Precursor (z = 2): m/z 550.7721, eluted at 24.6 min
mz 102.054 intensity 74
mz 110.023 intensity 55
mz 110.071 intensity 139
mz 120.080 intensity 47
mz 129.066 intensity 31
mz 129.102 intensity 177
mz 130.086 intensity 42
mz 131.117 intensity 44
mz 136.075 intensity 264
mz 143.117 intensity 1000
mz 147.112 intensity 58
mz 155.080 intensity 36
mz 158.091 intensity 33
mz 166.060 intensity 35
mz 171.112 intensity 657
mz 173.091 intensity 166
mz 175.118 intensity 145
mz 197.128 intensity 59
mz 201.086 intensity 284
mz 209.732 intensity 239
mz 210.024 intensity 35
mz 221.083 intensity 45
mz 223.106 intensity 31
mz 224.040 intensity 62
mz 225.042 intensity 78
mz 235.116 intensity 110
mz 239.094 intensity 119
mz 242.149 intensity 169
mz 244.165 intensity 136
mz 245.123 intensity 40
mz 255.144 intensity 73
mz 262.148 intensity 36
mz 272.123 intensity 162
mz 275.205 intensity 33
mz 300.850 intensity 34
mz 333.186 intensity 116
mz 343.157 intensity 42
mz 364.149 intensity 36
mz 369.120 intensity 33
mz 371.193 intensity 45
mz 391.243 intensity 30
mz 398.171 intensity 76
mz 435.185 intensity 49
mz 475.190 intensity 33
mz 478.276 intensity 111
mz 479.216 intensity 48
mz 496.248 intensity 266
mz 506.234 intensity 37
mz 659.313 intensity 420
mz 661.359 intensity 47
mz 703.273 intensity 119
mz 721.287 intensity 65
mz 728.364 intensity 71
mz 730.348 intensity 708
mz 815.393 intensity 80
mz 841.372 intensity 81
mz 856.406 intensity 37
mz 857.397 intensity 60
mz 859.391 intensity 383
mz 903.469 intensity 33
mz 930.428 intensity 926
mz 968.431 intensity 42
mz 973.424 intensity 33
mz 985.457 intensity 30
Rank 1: AVAEAYYASR
Reliability: very strong
Mods: none
Elemental formula: C49H73N13O16
Calculated mass: 1099.5298 Da
Intensity explained: 69%
Bonds covered: 8 of 9
Stretches of unproven order: A1-V2
Explained peaks: a2 143.117, y8 930.428, y6 730.348, b2 171.112, y5 659.313, y7 859.391, internal AE 201.086, y4 496.248, Y immonium 136.075, b3 242.149, internal AE-CO 173.091, internal AEA 272.123, y1 175.118, y3 333.186, internal AYY 398.171, E immonium 102.054, internal AEAY 435.185, b4 371.193, y2-NH3 245.123, internal EAY 364.149, y2 262.148, y1-NH3 158.091

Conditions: Proteins were proteolysed with trypsin. Acquisition instrument: Q Exactive HF.